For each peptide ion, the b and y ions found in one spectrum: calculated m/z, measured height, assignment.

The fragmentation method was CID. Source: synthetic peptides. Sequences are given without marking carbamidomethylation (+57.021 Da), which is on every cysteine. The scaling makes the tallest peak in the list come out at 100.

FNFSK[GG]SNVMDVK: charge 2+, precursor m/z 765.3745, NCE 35
246.1812;28% <y2> / 262.1186;34% <b2> / 361.2082;20% <y3> / 409.1870;19% <b3> / 413.1981;6% <b6^2>
470.2196;12% <b7^2> / 492.2487;32% <y4> / 496.2191;7% <b4> / 517.7686;7% <y8^2> / 561.2846;9% <y9^2>
585.2740;8% <b9^2> / 591.3171;16% <y5> / 634.8188;94% <y10^2> / 692.3217;24% <b11^2> / 705.3600;28% <y6>
738.3569;50% <b5> / 792.3920;100% <y7> / 825.3890;14% <b6> / 939.4319;9% <b7> / 1034.5299;35% <y8>
1038.5004;23% <b8> / 1121.5619;58% <y9> / 1169.5408;21% <b9> / 1268.6304;27% <y10> / 1284.5677;45% <b10>
1382.6732;8% <y11> / 1383.6361;35% <b11>

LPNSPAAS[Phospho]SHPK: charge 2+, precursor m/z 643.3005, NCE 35
211.1441;3% <b2> / 244.1656;12% <y2> / 325.1870;4% <b3> / 381.2245;2% <y3> / 389.1682;3% <y7^2>
412.2191;14% <b4> / 437.6946;11% <y8^2> / 468.2565;8% <y4> / 481.2106;6% <y9^2> / 509.2718;6% <b5>
521.7213;4% <b10^2> / 538.2321;22% <y10^2> / 570.2477;5% <b11^2> / 580.3090;12% <b6> / 586.7584;41% <y11^2>
635.2549;100% <y5> / 651.3461;2% <b7> / 706.2920;17% <y6> / 777.3291;9% <y7> / 874.3818;28% <y8>
961.4139;11% <y9> / 1042.4353;10% <b10> / 1075.4568;7% <y10> / 1139.4882;2% <b11>

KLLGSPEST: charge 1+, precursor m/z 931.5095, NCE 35
355.2704;9% <b3> / 412.2918;9% <b4> / 433.1929;54% <y4> / 499.3239;100% <b5> / 520.2249;13% <y5>
577.2464;10% <y6> / 596.3766;6% <b6> / 690.3304;42% <y7> / 725.4192;63% <b7> / 803.4146;54% <y8>
812.4512;89% <b8>

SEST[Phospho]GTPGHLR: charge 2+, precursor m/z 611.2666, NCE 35
175.1190;2% <y1> / 217.0819;7% <b2> / 288.2030;8% <y2> / 290.1717;2% <y5^2> / 304.1139;3% <b3>
340.6956;1% <y6^2> / 369.2063;2% <y7^2> / 425.2619;7% <y3> / 459.7133;12% <y8^2> / 482.2834;10% <y4>
485.1279;17% <b4> / 503.2293;58% <y9^2> / 567.7506;4% <y10^2> / 579.3362;100% <y5> / 643.1971;2% <b6>
737.4053;2% <y7> / 918.4193;8% <y8> / 934.3302;5% <b9> / 1005.4514;8% <y9> / 1047.4143;4% <b10>

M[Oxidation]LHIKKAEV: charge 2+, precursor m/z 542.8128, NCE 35
261.1267;2% <b2> / 384.2335;2% <b6^2> / 398.1856;7% <b3> / 412.7531;30% <y7^2> / 419.7520;5% <b7^2>
446.2609;6% <y4> / 469.2951;2% <y8^2> / 484.2733;50% <b8^2> / 511.2697;100% <b4> / 574.3559;9% <y5>
639.3647;4% <b5> / 687.4399;9% <y6> / 767.4597;5% <b6> / 824.4988;7% <y7> / 838.4968;4% <b7>

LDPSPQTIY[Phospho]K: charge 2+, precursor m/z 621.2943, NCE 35
229.1183;1% <b2> / 390.1425;1% <y2> / 413.2031;1% <b4> / 507.2388;100% <y8^2> / 564.7523;3% <y9^2>
604.2742;1% <y4> / 829.3856;7% <y6> / 916.4176;1% <y7> / 1013.4703;6% <y8>

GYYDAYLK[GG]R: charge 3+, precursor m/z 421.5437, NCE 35
175.1190;1% <y1> / 221.0921;9% <b2> / 265.6741;2% <y3^2> / 347.2057;3% <y4^2> / 382.7243;3% <y5^2>
384.1554;2% <b3> / 417.2568;2% <y2> / 440.2378;6% <y6^2> / 521.7695;100% <y7^2> / 530.3409;4% <y3>
570.2195;1% <b5> / 693.4042;1% <y4> / 733.2828;2% <b6> / 764.4413;2% <y5>

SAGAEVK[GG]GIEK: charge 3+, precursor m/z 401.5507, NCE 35
147.1128;1% <y1> / 159.0764;9% <b2> / 276.1554;2% <y2> / 344.7030;3% <y5^2> / 379.1956;2% <b7^2>
389.2395;2% <y3> / 394.2372;3% <y6^2> / 416.1776;1% <b5> / 446.2609;9% <y4> / 458.7585;3% <y7^2>
494.2771;2% <y8^2> / 515.2460;2% <b6> / 522.7878;100% <y9^2> / 528.7697;1% <b10^2> / 558.3064;4% <y10^2>
688.3988;2% <y5> / 787.4672;1% <y6>

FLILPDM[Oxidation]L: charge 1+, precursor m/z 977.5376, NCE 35
279.1373;1% <y2> / 374.2438;3% <b3> / 394.1642;2% <y3> / 487.3279;2% <b4> / 491.2170;100% <y4>
604.3011;61% <y5> / 699.4076;1% <b6> / 717.3851;11% <y6> / 846.4430;18% <b7>